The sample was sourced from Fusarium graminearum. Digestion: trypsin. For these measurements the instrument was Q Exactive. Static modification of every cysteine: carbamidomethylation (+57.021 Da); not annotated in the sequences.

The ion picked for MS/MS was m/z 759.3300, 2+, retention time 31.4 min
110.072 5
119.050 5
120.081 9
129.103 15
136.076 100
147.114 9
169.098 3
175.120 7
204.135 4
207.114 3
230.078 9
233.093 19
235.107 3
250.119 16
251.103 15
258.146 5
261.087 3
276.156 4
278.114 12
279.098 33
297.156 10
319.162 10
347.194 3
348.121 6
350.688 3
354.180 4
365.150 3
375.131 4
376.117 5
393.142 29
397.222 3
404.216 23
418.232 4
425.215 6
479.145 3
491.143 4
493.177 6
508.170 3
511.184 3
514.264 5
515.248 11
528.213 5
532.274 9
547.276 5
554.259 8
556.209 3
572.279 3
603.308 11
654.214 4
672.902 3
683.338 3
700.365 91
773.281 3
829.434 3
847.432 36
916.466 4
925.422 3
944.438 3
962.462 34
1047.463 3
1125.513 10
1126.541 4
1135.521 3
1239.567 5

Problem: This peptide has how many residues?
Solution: The peptide is 13 residues long.

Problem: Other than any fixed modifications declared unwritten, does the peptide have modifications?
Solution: Modifications to report: none.

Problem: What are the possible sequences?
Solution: YDNYDFPAQGAEK
How sure: 0.99

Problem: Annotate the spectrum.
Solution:
120.081,imm(F)
129.103,y1-H2O
136.076,imm(Y)
147.114,y1
169.098,int(PA)
230.078,int(DN)
250.119,int(NY-CO)
251.103,a2
258.146,y2-H2O
261.087,b2-H2O
276.156,y2
278.114,int(NY)
279.098,b2
297.156,int(PAQ)
347.194,y3
350.688,y7^2
354.180,int(PAQG)
365.150,a3
375.131,b3-H2O
376.117,b3-NH3
393.142,b3
404.216,y4
425.215,int(PAQGA)
508.170,int(DNYD)
514.264,y5-H2O
515.248,y5-NH3
528.213,a4
532.274,y5
554.259,y10-H2O^2
556.209,b4
603.308,y6
683.338,y7-NH3
700.365,y7
847.432,y8
962.462,y9
1239.567,y11

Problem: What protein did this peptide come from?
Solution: CRAL-TRIO domain-containing protein (FUG_LOCUS296808, A0A2H3H1N8, Gibberella zeae), residues 7 to 19.

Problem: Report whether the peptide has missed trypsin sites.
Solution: No missed sites.